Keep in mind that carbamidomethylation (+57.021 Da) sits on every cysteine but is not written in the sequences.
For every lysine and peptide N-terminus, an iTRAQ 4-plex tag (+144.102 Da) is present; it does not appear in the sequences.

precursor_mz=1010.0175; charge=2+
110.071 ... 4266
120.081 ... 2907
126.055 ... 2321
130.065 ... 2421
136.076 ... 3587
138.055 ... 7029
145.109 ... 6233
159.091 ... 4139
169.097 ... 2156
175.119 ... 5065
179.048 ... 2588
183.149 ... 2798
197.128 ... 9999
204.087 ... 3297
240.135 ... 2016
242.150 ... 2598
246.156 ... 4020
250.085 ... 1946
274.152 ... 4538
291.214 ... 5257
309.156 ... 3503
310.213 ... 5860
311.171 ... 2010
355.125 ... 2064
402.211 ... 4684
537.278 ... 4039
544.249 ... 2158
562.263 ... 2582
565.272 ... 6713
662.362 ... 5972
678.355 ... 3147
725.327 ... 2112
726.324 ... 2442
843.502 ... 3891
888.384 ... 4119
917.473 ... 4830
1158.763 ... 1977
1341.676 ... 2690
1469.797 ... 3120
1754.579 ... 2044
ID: EQYLYYGDQLLSLNR [probable, 90%]
Modifications: only the fixed ones
Formula: C89[13C]3H139N22[15N]O28
Calculated monoisotopic mass: 2018.0231 Da
Mass error: -1.3 ppm
Cleavages seen: 6 of 14
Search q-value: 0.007
Order taken from the database: Y5-D8, Q9-N14
Peaks accounted for:
110.071 ... 4266 (unassigned)
120.081 ... 2907 (unassigned)
126.055 ... 2321 (unassigned)
130.065 ... 2421 (unassigned)
136.076 ... 3587 (imm(Y))
138.055 ... 7029 (unassigned)
145.109 ... 6233 (intact tag)
159.091 ... 4139 (unassigned)
169.097 ... 2156 (unassigned)
175.119 ... 5065 (y1)
179.048 ... 2588 (unassigned)
183.149 ... 2798 (unassigned)
197.128 ... 9999 (unassigned)
204.087 ... 3297 (unassigned)
240.135 ... 2016 (unassigned)
242.150 ... 2598 (unassigned)
246.156 ... 4020 (a1)
250.085 ... 1946 (unassigned)
274.152 ... 4538 (b1)
291.214 ... 5257 (unassigned)
309.156 ... 3503 (unassigned)
310.213 ... 5860 (unassigned)
311.171 ... 2010 (unassigned)
355.125 ... 2064 (unassigned)
402.211 ... 4684 (b2)
537.278 ... 4039 (a3)
544.249 ... 2158 (unassigned)
562.263 ... 2582 (unassigned)
565.272 ... 6713 (b3)
662.362 ... 5972 (unassigned)
678.355 ... 3147 (b4)
725.327 ... 2112 (unassigned)
726.324 ... 2442 (unassigned)
843.502 ... 3891 (y7)
888.384 ... 4119 (unassigned)
917.473 ... 4830 (unassigned)
1158.763 ... 1977 (unassigned)
1341.676 ... 2690 (y11)
1469.797 ... 3120 (unassigned)
1754.579 ... 2044 (unassigned)

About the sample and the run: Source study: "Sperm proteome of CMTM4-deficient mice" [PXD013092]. The biological source of the sample is Mus musculus. Sample conditions: material: sperm; itraq mix: Cmtm4 knockout and wild type. Proteolytic enzyme: trypsin. The mass spectrometer used for acquisition was Q Exactive.